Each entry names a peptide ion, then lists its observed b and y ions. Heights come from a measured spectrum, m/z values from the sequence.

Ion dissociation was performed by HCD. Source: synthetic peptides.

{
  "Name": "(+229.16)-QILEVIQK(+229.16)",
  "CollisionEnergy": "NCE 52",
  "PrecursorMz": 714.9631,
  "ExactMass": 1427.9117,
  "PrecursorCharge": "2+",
  "mass": [358.229,376.276,471.313,504.334,584.397,617.418,713.440,716.487,812.508],
  "y": [999,150,300,70,160,30,190,10,30],
  "assignment": ["b1","y1","b2","y2","b3","y3","b4","y4","b5"]
}

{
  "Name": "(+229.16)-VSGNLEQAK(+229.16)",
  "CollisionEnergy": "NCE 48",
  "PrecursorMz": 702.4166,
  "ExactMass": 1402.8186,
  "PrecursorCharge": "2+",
  "mass": [329.239,376.276,416.271,447.313,473.292,575.371,587.335,700.419,704.414,817.498,829.462,957.520,988.562,1028.557,1075.594],
  "y": [999,679,420,440,280,230,869,200,110,40,250,90,30,20,50],
  "assignment": ["b1","y1","b2","y2","b3","y3","b4","b5","y4","y5","b6","b7","y7","b8","y8"]
}

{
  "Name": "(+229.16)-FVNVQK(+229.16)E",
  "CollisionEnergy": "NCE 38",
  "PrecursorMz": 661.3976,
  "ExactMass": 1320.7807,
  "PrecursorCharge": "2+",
  "mass": [377.239,476.307,505.318,587.871,590.350,633.377,689.418,732.445,817.477,846.488,945.557],
  "y": [999,509,280,330,769,460,360,290,350,450,400],
  "assignment": ["b1","b2","y2","b6++","b3","y3","b4","y4","b5","y5","y6"]
}

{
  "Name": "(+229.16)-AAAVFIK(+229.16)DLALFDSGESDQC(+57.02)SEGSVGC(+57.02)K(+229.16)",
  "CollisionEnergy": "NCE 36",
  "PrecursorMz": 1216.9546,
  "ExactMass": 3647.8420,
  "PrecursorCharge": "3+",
  "mass": [301.207,372.244,376.276,443.282,536.306,542.350,580.384,593.328,637.897,689.418,692.396,694.439,729.958,779.428,786.500,802.502,836.450,860.034,917.548,961.064,965.492,989.574,1052.524,1054.096,1097.612,1155.125,1159.760,1212.555,1219.154,1274.787,1340.614,1387.871,1455.641,1458.908,1542.673,1571.993,1815.769],
  "y": [240,200,460,330,150,350,130,759,999,270,240,380,719,130,559,140,490,150,629,110,170,60,340,220,130,190,80,260,80,180,230,70,70,100,100,60,90],
  "assignment": ["b1","b2","y1","b3","y2","b4","b7++","y3","b8++","b5","y4","b9++","b10++","y5","b11++","b6","y6","b12++","b13++","b14++","y7","b15++","y8","b16++","b17++","b18++","b7","y9","b19++","b8","y10","b9","y11","b10","y12","b11","y15"]
}

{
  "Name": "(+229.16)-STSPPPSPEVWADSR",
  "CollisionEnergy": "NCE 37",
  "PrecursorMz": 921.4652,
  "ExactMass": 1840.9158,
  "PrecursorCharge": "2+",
  "mass": [175.119,262.151,317.202,377.178,418.250,448.215,480.233,505.282,602.335,620.801,634.294,669.328,699.387,733.363,862.405,883.472,959.458,1046.490,1109.568,1143.543,1208.636,1240.596,1337.648,1424.680,1525.728,1580.779,1667.811],
  "y": [120,999,260,40,370,40,40,789,30,180,70,60,20,150,20,140,130,50,70,210,50,260,400,100,50,30,10],
  "assignment": ["y1","y2","b1","y3","b2","y4","y8++","b3","b4","y11++","y5","y12++","b5","y6","y7","b7","y8","y9","b9","y10","b10","y11","y12","y13","y14","b13","b14"]
}

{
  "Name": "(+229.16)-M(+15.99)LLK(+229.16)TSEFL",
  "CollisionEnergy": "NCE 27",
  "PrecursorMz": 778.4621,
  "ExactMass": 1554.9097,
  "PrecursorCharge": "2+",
  "mass": [132.102,279.170,377.206,480.819,490.290,531.343,574.859,603.374,639.381,712.915,953.551,1066.635,1179.719],
  "y": [20,30,190,160,100,110,150,90,999,959,80,100,120],
  "assignment": ["y1","y2","b1","b4++","b2","b5++","b6++","b3","b7++","b8++","y6","y7","y8"]
}

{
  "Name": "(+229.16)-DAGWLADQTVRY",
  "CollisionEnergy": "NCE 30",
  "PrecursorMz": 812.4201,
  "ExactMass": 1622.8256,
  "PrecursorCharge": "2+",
  "mass": [338.182,345.197,416.234,437.251,473.256,538.298,659.335,666.357,721.883,772.419,781.384,843.456,852.421,958.483,965.505,1086.542,1151.584,1187.589,1208.606,1279.643,1286.658],
  "y": [70,430,190,40,140,40,260,999,370,260,110,190,130,719,120,60,50,50,120,200,40],
  "assignment": ["y2","b1","b2","y3","b3","y4","b4","y5","b11++","b5","y6","b6","y7","b7","y8","b8","y9","b9","y10","y11","b10"]
}

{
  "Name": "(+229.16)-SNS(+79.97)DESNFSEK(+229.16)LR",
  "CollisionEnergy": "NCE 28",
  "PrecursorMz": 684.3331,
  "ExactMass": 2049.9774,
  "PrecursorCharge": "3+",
  "mass": [175.119,317.202,323.234,387.755,431.271,504.806,561.827,605.343,669.864,713.270,727.378,810.877,842.313,861.536,938.940,1043.388],
  "y": [160,40,140,20,40,70,80,410,999,230,360,30,80,20,70,20],
  "assignment": ["y1","b1","y3++","y4++","y5++","y6++","y7++","y8++","y9++","b4","y10++","y11++","b5","y5","b12++","b7"]
}

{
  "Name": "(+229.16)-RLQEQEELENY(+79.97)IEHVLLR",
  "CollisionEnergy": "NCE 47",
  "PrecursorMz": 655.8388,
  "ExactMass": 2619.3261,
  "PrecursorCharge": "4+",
  "mass": [175.119,193.639,288.203,314.211,319.211,378.732,386.271,401.287,442.761,499.355,500.355,507.283,571.804,627.414,628.346,637.414,692.867,749.889,756.457,766.457,871.403,879.541,884.515,1013.558,1142.600,1255.684],
  "y": [529,20,130,20,80,160,70,340,200,50,380,509,999,40,330,380,310,270,90,270,30,60,30,50,120,30],
  "assignment": ["y1","b1++","y2","b3++","y5++","b4++","b1","y3","b5++","b2","y4","b6++","b7++","b3","b8++","y5","b9++","b10++","b4","y6","b11++","y7","b5","b6","b7","b8"]
}

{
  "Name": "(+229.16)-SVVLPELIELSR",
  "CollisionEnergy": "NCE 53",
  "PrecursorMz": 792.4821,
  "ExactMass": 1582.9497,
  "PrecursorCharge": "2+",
  "mass": [175.119,262.151,317.202,375.235,416.271,504.278,515.339,617.362,628.423,730.446,854.518,956.541],
  "y": [360,110,999,120,699,30,500,10,270,20,60,20],
  "assignment": ["y1","y2","b1","y3","b2","y4","b3","y5","b4","y6","b6","y8"]
}

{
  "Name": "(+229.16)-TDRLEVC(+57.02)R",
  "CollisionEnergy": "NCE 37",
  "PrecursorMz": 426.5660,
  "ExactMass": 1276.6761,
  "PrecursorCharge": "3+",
  "mass": [175.119,217.613,301.677,331.218,335.150,358.219,416.727,422.740,434.218,446.245,472.274,474.240,552.289,563.261,676.345,844.473],
  "y": [659,20,360,180,340,70,659,999,729,609,250,100,210,709,470,40],
  "assignment": ["y1","y3++","b3++","b1","y2","b4++","y6++","b5++","y3","b2","b6++","y7++","b7++","y4","y5","b5"]
}

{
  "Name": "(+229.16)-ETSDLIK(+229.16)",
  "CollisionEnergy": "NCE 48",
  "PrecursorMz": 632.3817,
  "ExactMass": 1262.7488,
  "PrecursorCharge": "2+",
  "mass": [359.213,376.276,460.260,489.360,547.292,602.444,662.319,775.404,905.551],
  "y": [370,509,110,120,60,150,999,140,40],
  "assignment": ["b1","y1","b2","y2","b3","y3","b4","b5","y6"]
}

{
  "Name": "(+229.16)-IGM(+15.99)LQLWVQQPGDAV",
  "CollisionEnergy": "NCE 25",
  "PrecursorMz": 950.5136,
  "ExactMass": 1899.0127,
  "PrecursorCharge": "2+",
  "mass": [458.225,586.283,660.395,714.342,788.454,901.538,1087.617,1186.686,1314.744,1442.803],
  "y": [999,75,12,50,50,200,200,237,175,524],
  "assignment": ["y5","y6","b4","y7","b5","b6","b7","b8","b9","b10"]
}

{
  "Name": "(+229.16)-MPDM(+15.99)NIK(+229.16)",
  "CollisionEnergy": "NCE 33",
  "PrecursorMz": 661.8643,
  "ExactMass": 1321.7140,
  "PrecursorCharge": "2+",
  "mass": [361.211,376.276,481.763,489.360,573.290,603.403,750.438,962.518],
  "y": [999,238,143,48,428,95,143,285],
  "assignment": ["b1","y1","y6++","y2","b3","y3","y4","y6"]
}